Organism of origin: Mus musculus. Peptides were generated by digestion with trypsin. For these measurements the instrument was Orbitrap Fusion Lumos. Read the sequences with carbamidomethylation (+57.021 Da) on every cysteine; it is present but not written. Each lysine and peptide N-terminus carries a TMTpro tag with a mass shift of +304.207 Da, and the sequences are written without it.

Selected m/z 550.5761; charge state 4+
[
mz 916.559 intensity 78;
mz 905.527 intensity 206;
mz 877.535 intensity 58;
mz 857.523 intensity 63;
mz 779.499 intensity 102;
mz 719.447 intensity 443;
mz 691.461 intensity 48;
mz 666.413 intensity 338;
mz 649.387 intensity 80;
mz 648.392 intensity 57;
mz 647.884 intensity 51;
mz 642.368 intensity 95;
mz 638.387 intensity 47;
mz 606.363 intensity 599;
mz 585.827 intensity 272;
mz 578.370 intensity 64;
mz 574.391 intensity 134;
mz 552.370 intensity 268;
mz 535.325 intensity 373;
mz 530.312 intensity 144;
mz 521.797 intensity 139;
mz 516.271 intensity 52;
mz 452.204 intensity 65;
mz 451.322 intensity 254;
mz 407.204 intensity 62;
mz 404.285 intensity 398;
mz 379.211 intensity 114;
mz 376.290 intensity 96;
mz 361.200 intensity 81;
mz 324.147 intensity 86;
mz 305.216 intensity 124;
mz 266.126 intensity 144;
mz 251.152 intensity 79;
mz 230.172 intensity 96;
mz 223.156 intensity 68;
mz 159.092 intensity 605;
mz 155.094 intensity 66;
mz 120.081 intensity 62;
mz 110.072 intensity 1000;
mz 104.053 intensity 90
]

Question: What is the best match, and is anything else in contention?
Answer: VMALWHQLHINTK
P(correct): 99%
Lower-ranked matches: none found

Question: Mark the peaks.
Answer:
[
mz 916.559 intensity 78 y5;
mz 905.527 intensity 206 b5;
mz 877.535 intensity 58 a5;
mz 857.523 intensity 63 n/a;
mz 779.499 intensity 102 y4;
mz 719.447 intensity 443 b4;
mz 691.461 intensity 48 n/a;
mz 666.413 intensity 338 y3;
mz 649.387 intensity 80 y3-NH3;
mz 648.392 intensity 57 n/a;
mz 647.884 intensity 51 y8++;
mz 642.368 intensity 95 b8++;
mz 638.387 intensity 47 n/a;
mz 606.363 intensity 599 b3;
mz 585.827 intensity 272 b7++;
mz 578.370 intensity 64 a3;
mz 574.391 intensity 134 n/a;
mz 552.370 intensity 268 y2;
mz 535.325 intensity 373 b2;
mz 530.312 intensity 144 n/a;
mz 521.797 intensity 139 b6++;
mz 516.271 intensity 52 int. HQLH;
mz 452.204 intensity 65 int. WHQ;
mz 451.322 intensity 254 y1;
mz 407.204 intensity 62 n/a;
mz 404.285 intensity 398 b1;
mz 379.211 intensity 114 int. HQL;
mz 376.290 intensity 96 a1;
mz 361.200 intensity 81 n/a;
mz 324.147 intensity 86 int. WH;
mz 305.216 intensity 124 intact tag;
mz 266.126 intensity 144 int. HQ;
mz 251.152 intensity 79 int. LH;
mz 230.172 intensity 96 n/a;
mz 223.156 intensity 68 int. LH-CO;
mz 159.092 intensity 605 immonium W;
mz 155.094 intensity 66 n/a;
mz 120.081 intensity 62 n/a;
mz 110.072 intensity 1000 immonium H;
mz 104.053 intensity 90 immonium M
]

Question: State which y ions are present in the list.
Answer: y1, y2, y3, y4, y5 and y8.